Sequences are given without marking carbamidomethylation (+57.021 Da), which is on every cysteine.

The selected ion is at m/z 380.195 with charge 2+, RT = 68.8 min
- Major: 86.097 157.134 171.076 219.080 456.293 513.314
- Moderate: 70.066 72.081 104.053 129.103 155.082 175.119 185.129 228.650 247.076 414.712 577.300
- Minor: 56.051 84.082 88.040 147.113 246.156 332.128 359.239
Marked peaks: 70.066 -> Imm-P; 86.097 -> Imm-L/I; 88.040 -> a1; 104.053 -> Imm-M; 155.082 -> int GP; 157.134 -> int LA-CO; 175.119 -> y1; 185.129 -> int LA; 219.080 -> a2; 228.650 -> y4²⁺; 246.156 -> y2; 247.076 -> b2; 359.239 -> y3; 456.293 -> y4; 513.314 -> y5
Sequence: DMGPLAR 0.99
Formula: C31H54N10O10S | Bond coverage: 5 of 6 | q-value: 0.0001 | Measured neutral mass: 758.375 Da | Residues the ladder does not order: D1-M2

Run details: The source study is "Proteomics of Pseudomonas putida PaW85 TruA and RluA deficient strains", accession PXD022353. Sampled organism(s): Pseudomonas putida KT2440. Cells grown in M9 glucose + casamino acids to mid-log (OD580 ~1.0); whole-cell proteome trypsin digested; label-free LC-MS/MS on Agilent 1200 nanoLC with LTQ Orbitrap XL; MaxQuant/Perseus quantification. The sample: strain: PaW85 (KT2440 isogenic); material: whole cells; genotype: rluA deletion; medium: M9 glucose + casamino acids; time: mid-log phase. Digestion enzyme: trypsin. What were the spectra measured on? LTQ Orbitrap XL.